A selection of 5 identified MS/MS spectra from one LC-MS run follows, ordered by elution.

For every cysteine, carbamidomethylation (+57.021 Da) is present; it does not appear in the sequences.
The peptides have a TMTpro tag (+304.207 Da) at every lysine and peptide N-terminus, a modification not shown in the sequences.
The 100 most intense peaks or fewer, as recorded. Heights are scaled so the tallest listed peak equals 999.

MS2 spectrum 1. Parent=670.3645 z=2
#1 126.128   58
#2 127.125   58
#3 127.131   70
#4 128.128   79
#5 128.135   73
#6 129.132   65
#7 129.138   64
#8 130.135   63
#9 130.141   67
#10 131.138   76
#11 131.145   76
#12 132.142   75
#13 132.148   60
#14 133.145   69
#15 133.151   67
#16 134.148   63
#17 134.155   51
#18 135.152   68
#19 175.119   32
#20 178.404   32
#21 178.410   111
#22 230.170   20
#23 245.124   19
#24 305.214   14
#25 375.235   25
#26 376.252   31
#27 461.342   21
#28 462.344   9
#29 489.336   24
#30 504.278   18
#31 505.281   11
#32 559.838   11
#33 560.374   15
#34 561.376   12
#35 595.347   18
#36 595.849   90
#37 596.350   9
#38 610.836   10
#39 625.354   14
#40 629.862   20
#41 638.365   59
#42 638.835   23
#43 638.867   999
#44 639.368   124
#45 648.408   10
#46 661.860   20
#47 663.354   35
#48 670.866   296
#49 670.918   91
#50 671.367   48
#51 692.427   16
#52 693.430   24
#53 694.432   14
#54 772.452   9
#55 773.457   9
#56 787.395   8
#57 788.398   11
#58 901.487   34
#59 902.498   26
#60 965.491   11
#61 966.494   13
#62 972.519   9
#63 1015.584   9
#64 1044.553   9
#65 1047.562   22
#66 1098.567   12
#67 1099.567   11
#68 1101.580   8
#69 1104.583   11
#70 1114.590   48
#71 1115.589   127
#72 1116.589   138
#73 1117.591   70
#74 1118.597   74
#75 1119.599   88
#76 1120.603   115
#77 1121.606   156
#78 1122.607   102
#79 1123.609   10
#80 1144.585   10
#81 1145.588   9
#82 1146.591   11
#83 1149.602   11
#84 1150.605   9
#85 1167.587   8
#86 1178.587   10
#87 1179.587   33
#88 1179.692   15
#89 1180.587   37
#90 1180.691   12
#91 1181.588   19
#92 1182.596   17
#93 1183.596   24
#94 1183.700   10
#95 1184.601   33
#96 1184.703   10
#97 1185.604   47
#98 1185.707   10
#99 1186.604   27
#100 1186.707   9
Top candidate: AIAM(+15.99)EEISR
P(correct): 0.85
Matched intensity: 30%
Backbone bonds with an ion: 6 of 8
What each peak is:
| m/z | ion |
|---|---|
| 175.119 | y1 |
| 375.235 | y3 |
| 504.278 | y4 |
| 376.252 | b1 |
| 489.336 | b2 |
| 560.374 | b3 |
| 965.491 | b6 |
| 245.124 | y2-NH3 |
| 787.395 | y7-CH4SO |
| 772.452 | b5-CH4SO |
| 461.342 | a2 |
| 638.365 | parent-CH4SO++ |
| 305.214 | cleaved tag |
| 126.128 | tag reporter |
| 127.125 | tag reporter |
| 127.131 | tag reporter |
| 128.128 | tag reporter |
| 128.135 | tag reporter |
| 129.132 | tag reporter |
| 129.138 | tag reporter |
| 130.135 | tag reporter |
| 130.141 | tag reporter |
| 131.138 | tag reporter |
| 131.145 | tag reporter |
| 132.142 | tag reporter |
| 132.148 | tag reporter |
| 133.145 | tag reporter |
| 133.151 | tag reporter |
| 134.148 | tag reporter |
| 134.155 | tag reporter |
| 135.152 | tag reporter |
| 462.344 | a2 isotope |
| 505.281 | y4 isotope |
| 966.494 | b6 isotope |

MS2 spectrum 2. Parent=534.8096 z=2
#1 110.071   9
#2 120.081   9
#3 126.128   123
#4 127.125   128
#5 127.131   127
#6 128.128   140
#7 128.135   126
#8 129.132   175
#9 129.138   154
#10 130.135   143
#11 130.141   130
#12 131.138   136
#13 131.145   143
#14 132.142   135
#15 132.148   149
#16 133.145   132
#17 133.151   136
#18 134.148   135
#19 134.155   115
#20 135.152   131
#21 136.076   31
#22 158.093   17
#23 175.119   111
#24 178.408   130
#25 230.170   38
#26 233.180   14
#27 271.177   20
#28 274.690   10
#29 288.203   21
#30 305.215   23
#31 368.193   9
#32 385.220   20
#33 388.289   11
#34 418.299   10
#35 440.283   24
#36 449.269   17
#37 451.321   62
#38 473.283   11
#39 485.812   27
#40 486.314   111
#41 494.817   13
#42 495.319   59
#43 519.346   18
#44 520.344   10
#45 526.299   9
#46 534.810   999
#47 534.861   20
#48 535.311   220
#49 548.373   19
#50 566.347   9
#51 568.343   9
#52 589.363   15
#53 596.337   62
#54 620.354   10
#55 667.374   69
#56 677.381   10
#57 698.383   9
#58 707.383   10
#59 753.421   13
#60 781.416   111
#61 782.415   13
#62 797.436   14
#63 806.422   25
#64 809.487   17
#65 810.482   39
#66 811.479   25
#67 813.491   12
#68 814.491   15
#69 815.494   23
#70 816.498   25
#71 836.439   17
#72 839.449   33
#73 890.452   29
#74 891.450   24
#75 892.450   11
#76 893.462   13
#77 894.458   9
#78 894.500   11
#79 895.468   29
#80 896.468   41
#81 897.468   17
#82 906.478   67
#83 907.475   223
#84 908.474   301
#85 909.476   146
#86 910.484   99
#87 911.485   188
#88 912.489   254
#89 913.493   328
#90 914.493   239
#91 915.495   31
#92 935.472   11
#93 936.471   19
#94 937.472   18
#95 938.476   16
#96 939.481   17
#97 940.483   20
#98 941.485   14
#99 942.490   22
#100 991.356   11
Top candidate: GSFANLR
P(correct): 0.99
Matched intensity: 58%
Backbone bonds with an ion: 6 of 6
What each peak is:
| m/z | ion |
|---|---|
| 175.119 | y1 |
| 288.203 | y2 |
| 473.283 | y4 |
| 620.354 | y5 |
| 707.383 | y6 |
| 449.269 | b2 |
| 596.337 | b3 |
| 667.374 | b4 |
| 781.416 | b5 |
| 894.500 | b6 |
| 158.093 | y1-NH3 |
| 271.177 | y2-NH3 |
| 385.220 | y3-NH3 |
| 568.343 | a3 |
| 753.421 | a5 |
| 526.299 | parent-NH3++ |
| 534.810 | parent++ |
| 120.081 | imm. F |
| 305.215 | cleaved tag |
| 126.128 | tag reporter |
| 127.125 | tag reporter |
| 127.131 | tag reporter |
| 128.128 | tag reporter |
| 128.135 | tag reporter |
| 129.132 | tag reporter |
| 129.138 | tag reporter |
| 130.135 | tag reporter |
| 130.141 | tag reporter |
| 131.138 | tag reporter |
| 131.145 | tag reporter |
| 132.142 | tag reporter |
| 132.148 | tag reporter |
| 133.145 | tag reporter |
| 133.151 | tag reporter |
| 134.148 | tag reporter |
| 134.155 | tag reporter |
| 135.152 | tag reporter |
| 535.311 | parent++ isotope |
| 782.415 | b5 isotope |

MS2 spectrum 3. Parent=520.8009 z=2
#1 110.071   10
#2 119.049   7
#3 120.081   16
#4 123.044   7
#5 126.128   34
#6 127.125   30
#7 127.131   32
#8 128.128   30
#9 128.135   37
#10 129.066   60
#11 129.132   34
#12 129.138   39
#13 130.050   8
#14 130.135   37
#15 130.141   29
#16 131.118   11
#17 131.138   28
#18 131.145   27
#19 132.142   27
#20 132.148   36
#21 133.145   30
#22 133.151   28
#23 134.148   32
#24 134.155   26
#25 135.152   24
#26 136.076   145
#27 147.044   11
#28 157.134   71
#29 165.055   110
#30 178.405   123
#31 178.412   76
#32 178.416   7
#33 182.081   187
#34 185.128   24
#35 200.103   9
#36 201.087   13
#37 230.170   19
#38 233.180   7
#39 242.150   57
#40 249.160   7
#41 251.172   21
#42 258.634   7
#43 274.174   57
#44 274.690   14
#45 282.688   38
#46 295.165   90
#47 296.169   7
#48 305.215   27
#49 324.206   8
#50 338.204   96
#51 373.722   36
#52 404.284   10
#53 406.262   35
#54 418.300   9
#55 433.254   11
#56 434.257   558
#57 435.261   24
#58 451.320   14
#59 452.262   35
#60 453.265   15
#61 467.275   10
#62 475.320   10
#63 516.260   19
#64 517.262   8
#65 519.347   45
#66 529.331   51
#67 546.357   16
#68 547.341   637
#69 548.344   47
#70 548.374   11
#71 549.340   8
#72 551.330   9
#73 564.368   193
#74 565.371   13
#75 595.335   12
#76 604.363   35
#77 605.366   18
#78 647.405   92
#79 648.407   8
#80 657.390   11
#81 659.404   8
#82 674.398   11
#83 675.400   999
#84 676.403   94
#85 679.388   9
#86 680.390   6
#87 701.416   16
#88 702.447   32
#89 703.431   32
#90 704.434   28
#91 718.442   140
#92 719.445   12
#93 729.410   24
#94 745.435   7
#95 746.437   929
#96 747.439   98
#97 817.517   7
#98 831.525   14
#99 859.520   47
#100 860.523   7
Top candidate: AEVAAIY
P(correct): 0.90
Matched intensity: 57%
Backbone bonds with an ion: 4 of 6
What each peak is:
| m/z | ion |
|---|---|
| 182.081 | y1 |
| 295.165 | y2 |
| 604.363 | b3 |
| 675.400 | b4 |
| 746.437 | b5 |
| 859.520 | b6 |
| 657.390 | b4-H2O |
| 647.405 | a4 |
| 718.442 | a5 |
| 831.525 | a6 |
| 157.134 | int. AI-CO |
| 185.128 | int. AI |
| 242.150 | int. VAA |
| 136.076 | imm. Y |
| 305.215 | cleaved tag |
| 126.128 | tag reporter |
| 127.125 | tag reporter |
| 127.131 | tag reporter |
| 128.128 | tag reporter |
| 128.135 | tag reporter |
| 129.132 | tag reporter |
| 129.138 | tag reporter |
| 130.135 | tag reporter |
| 130.141 | tag reporter |
| 131.138 | tag reporter |
| 131.145 | tag reporter |
| 132.142 | tag reporter |
| 132.148 | tag reporter |
| 133.145 | tag reporter |
| 133.151 | tag reporter |
| 134.148 | tag reporter |
| 134.155 | tag reporter |
| 135.152 | tag reporter |
| 296.169 | y2 isotope |
| 605.366 | b3 isotope |
| 648.407 | a4 isotope |
| 676.403 | b4 isotope |
| 719.445 | a5 isotope |
| 747.439 | b5 isotope |
| 860.523 | b6 isotope |

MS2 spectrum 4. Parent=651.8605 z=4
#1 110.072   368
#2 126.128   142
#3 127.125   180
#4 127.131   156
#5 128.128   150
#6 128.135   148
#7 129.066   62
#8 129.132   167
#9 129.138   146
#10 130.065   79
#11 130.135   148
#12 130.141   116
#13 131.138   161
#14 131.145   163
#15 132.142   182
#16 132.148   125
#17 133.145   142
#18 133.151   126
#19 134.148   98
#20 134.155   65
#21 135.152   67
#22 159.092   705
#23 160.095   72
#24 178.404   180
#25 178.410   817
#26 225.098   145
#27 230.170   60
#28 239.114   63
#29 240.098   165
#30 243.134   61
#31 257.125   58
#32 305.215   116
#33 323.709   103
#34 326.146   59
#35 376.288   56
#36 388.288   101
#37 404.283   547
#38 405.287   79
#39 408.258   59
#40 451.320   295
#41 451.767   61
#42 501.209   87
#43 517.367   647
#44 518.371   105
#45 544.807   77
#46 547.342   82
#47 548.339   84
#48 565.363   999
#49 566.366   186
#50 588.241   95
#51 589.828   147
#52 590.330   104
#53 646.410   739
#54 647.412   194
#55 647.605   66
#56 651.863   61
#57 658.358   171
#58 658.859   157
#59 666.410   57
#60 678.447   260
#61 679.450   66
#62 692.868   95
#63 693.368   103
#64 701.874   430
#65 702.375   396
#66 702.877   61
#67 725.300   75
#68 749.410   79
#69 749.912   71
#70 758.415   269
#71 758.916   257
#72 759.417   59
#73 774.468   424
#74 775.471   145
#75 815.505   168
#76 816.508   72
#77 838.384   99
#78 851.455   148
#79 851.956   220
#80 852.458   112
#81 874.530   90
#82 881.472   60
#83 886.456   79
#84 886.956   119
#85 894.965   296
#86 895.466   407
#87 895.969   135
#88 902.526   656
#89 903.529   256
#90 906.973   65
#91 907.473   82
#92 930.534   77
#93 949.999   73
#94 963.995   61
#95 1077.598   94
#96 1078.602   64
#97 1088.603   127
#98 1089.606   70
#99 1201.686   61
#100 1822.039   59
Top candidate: VLEQQWISHTFDHINK as its M+1 isotope
P(correct): 0.99
Matched intensity: 86%
Backbone bonds with an ion: 15 of 15
What each peak is:
| m/z | ion |
|---|---|
| 451.320 | y1 |
| 565.363 | y2 |
| 678.447 | y3 |
| 815.505 | y4 |
| 408.258 | y4++ |
| 930.534 | y5 |
| 1077.598 | y6 |
| 589.828 | y7++ |
| 658.358 | y8++ |
| 701.874 | y9++ |
| 758.415 | y10++ |
| 851.455 | y11++ |
| 404.283 | b1 |
| 517.367 | b2 |
| 646.410 | b3 |
| 774.468 | b4 |
| 902.526 | b5 |
| 1088.603 | b6 |
| 1201.686 | b7 |
| 894.965 | b12++ |
| 548.339 | y2-NH3 |
| 692.868 | y9-H2O++ |
| 749.410 | y10-H2O++ |
| 906.973 | y12-NH3++ |
| 886.456 | b12-NH3++ |
| 376.288 | a1 |
| 874.530 | a5 |
| 225.098 | int. SH |
| 239.114 | int. HT |
| 243.134 | int. LE |
| 257.125 | int. QQ |
| 326.146 | int. SHT |
| 501.209 | int. HTFD |
| 110.072 | imm. H |
| 159.092 | imm. W |
| 305.215 | cleaved tag |
| 126.128 | tag reporter |
| 127.125 | tag reporter |
| 127.131 | tag reporter |
| 128.128 | tag reporter |
| 128.135 | tag reporter |
| 129.132 | tag reporter |
| 129.138 | tag reporter |
| 130.135 | tag reporter |
| 130.141 | tag reporter |
| 131.138 | tag reporter |
| 131.145 | tag reporter |
| 132.142 | tag reporter |
| 132.148 | tag reporter |
| 133.145 | tag reporter |
| 133.151 | tag reporter |
| 134.148 | tag reporter |
| 134.155 | tag reporter |
| 135.152 | tag reporter |
| 160.095 | imm. W isotope |
| 405.287 | b1 isotope |
| 518.371 | b2 isotope |
| 566.366 | y2 isotope |
| 590.330 | y7++ isotope |
| 647.412 | b3 isotope |
| 658.859 | y8++ isotope |
| 679.450 | y3 isotope |
| 693.368 | y9-H2O++ isotope |
| 702.375 | y9++ isotope |
| 702.877 | y9++ 2nd isotope |
| 749.912 | y10-H2O++ isotope |
| 758.916 | y10++ isotope |
| 759.417 | y10++ 2nd isotope |
| 775.471 | b4 isotope |
| 816.508 | y4 isotope |
| 851.956 | y11++ isotope |
| 852.458 | y11++ 2nd isotope |
| 886.956 | b12-NH3++ isotope |
| 895.466 | b12++ isotope |
| 895.969 | b12++ 2nd isotope |
| 903.529 | b5 isotope |
| 907.473 | y12-NH3++ isotope |
| 1078.602 | y6 isotope |
| 1089.606 | b6 isotope |

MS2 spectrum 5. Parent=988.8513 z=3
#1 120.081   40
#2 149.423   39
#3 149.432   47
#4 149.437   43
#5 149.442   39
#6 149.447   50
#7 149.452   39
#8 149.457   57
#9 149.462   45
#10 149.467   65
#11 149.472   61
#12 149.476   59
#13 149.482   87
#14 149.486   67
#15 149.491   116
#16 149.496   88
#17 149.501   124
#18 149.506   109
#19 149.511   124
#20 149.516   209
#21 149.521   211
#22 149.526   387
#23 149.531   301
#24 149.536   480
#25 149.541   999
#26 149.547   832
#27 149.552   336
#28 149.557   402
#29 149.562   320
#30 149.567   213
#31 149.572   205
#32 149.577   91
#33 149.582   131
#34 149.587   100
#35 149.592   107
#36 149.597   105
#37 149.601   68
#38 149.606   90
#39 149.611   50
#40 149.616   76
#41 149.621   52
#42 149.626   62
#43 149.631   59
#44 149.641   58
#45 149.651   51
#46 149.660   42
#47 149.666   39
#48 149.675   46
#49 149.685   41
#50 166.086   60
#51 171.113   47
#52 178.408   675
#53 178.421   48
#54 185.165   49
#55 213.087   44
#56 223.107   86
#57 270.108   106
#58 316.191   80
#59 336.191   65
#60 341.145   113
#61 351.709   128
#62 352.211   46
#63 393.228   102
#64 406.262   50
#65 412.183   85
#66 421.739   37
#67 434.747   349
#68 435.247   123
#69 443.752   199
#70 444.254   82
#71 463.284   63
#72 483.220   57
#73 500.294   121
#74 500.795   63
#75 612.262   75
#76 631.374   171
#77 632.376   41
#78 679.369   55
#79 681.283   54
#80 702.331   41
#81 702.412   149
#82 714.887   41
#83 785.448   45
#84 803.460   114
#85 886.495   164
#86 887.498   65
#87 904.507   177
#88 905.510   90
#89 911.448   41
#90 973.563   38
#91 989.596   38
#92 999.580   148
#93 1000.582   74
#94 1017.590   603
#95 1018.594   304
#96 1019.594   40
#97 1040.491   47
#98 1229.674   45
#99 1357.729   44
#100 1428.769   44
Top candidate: TGPAATTLPDGAAAESLVESSEVAVIGF
P(correct): 0.90
Matched intensity: 21%
Backbone bonds with an ion: 13 of 27
What each peak is:
| m/z | ion |
|---|---|
| 166.086 | y1 |
| 223.107 | y2 |
| 336.191 | y3 |
| 406.262 | b1 |
| 463.284 | b2 |
| 631.374 | b4 |
| 702.412 | b5 |
| 803.460 | b6 |
| 904.507 | b7 |
| 1017.590 | b8 |
| 1229.674 | b10 |
| 1357.729 | b12 |
| 1428.769 | b13 |
| 785.448 | b6-H2O |
| 886.495 | b7-H2O |
| 999.580 | b8-H2O |
| 989.596 | a8 |
| 120.081 | imm. F |
| 632.376 | b4 isotope |
| 887.498 | b7-H2O isotope |
| 905.510 | b7 isotope |
| 1000.582 | b8-H2O isotope |
| 1018.594 | b8 isotope |
| 1019.594 | b8 2nd isotope |

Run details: Sample organism: Homo sapiens. Conditions of this sample: strain: HCT116; material: cell lysate; extract: soluble fraction after 48-58 °C heat gradient; multiplexed treatments: water control, O-acetyl-ADP-ribose, ADP-ribose, nicotinamide, NAD, AMP (1 mM each). The proteins had been digested by trypsin. Acquisition: HCD on Orbitrap Fusion Lumos.